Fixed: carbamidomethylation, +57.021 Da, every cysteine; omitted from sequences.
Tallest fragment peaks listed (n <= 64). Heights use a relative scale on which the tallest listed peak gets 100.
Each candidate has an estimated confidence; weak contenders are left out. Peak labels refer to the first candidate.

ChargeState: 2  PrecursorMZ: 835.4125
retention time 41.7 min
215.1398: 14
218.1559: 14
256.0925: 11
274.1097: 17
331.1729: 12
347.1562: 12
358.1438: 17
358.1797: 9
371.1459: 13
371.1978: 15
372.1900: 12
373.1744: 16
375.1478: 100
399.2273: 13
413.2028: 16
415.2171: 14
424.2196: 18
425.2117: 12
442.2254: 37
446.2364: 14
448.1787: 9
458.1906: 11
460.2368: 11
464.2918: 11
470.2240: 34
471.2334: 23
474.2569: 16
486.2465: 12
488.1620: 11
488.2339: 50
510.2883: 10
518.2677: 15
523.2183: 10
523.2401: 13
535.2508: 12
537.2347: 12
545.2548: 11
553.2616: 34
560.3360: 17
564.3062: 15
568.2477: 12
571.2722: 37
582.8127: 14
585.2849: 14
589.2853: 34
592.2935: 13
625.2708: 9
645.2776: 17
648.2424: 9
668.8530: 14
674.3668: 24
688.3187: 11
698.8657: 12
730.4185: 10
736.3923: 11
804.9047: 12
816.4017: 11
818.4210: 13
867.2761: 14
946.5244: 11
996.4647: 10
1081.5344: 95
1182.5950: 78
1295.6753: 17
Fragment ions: 375.1478 is b4 | 1081.5344 is y9 | 1182.5950 is y10 | 488.2339 is b5 | 571.2722 is b6-H2O | 470.2240 is b5-H2O | 589.2853 is b6 | 674.3668 is y6 | 1295.6753 is y11 | 215.1398 is internal TI | 347.1562 is a4 | 698.8657 is y12^2 | 256.0925 is b3-H2O | 523.2183 is internal PFYD | 996.4647 is b9
Assignment: TGDTITPFYDPMIAK - high, 90%
Modifications: none | Formula: C76H116N16O24S | Calculated monoisotopic mass: 1668.8069 Da | Error: +2.1 ppm | Intensity explained: 44% | Protein match: Biotin carboxylase (BruAb1_0018, Q57FZ4) | Protein positions: 395-409 | Residues whose order the peaks leave open: T1-D3, P7-Y9, D10-K15

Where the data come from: Organism(s): Brucella abortus. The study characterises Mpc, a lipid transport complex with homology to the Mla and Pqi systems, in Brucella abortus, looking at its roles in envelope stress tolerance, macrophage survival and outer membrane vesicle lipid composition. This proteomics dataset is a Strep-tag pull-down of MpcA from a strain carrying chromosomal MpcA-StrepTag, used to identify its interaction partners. The sample: material: cell lysate; extract: Strep-tag affinity pull-down of MpcA (MagStrep XT beads). Proteolysis: trypsin. Mass spectrometer: timsTOF Pro.